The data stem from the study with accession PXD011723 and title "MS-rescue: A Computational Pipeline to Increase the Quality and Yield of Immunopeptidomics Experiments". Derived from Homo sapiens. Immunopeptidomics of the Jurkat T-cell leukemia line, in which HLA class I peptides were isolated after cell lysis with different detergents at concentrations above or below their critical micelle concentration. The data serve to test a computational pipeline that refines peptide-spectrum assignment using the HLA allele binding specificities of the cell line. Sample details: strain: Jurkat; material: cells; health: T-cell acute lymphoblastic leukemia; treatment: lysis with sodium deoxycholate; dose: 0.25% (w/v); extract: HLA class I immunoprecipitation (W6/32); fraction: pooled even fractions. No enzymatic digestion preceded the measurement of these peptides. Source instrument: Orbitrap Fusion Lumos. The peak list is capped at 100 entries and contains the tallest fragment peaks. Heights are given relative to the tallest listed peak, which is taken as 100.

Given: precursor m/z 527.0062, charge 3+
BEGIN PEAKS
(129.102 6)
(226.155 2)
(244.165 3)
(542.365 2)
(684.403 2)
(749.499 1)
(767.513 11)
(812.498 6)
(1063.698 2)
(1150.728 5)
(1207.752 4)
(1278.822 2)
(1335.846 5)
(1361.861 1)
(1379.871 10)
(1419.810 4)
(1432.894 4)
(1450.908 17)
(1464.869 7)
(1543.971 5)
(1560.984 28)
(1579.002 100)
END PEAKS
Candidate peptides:
#1 KATKSPAKPKAVKPK	secure
Modifications: none
Calculated monoisotopic mass: 1577.9981 Da
Explained intensity: 80%
Bond coverage: 11 of 14
From protein: Histone H1.5 (H1-5, P16401)
Position in protein: 185-199
Observed mass: 1577.997 Da
Order not shown by the fragments: P6-A7, P9-K10, A11-V12
Peak assignments: 244.17 y2, 542.37 y5, 767.51 y7, 1063.70 y10, 1150.73 y11, 1278.82 y12, 1379.87 y13, 1450.91 y14, 684.40 b7, 812.50 b8, 1207.75 b12, 1335.85 b13, 1432.89 b14, 129.10 y1-H2O, 226.16 y2-H2O, 1361.86 y13-H2O, 1579.00 precursor